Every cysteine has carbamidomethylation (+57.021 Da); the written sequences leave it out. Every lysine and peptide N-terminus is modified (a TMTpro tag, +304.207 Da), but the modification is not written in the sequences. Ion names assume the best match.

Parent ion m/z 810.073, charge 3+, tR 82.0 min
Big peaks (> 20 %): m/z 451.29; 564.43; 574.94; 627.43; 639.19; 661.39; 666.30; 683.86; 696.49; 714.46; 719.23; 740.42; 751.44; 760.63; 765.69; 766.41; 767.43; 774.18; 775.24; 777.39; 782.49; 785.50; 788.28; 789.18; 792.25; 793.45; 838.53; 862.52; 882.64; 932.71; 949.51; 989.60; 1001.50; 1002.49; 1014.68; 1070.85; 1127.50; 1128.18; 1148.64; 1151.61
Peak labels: y4 = 564.43, y5 = 661.39, y12(2+) = 714.46, b10(2+) = 740.42, b5 = 838.53, y7 = 862.52, y8 = 949.51, b6 = 1001.50, b6 M+1 = 1002.49, b15(2+) = 1014.68, b16(2+) = 1070.85, b17(2+) = 1127.50, b7 = 1148.64, y10 = 1151.61
Sequence: VGDYVYFEN[Deamidated]SSSNPYLIR
Posterior probability: 90%
Could also be: -
Elemental formula: C105[13C]7H163N23[15N]2O35; Monoisotopic mass: 2427.1919 Da; Observed mass: 2427.197 Da; Residues the ladder does not order: V1-V5, N9-S10, S12-N13

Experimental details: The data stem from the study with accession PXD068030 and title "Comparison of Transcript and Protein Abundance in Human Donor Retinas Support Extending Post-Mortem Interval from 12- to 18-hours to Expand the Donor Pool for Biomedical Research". The analysed material came from Homo sapiens. Sample details: material: retina (macular punch inferior to fovea); mixed in multiplex: post-mortem interval 12 h and 18 h, 7 donors; fraction: high pH fraction 24% acetonitrile. The digestion used trypsin. How were the spectra acquired? On Orbitrap Eclipse, using CID. Expect fragment mass errors of up to 0.5 m/z.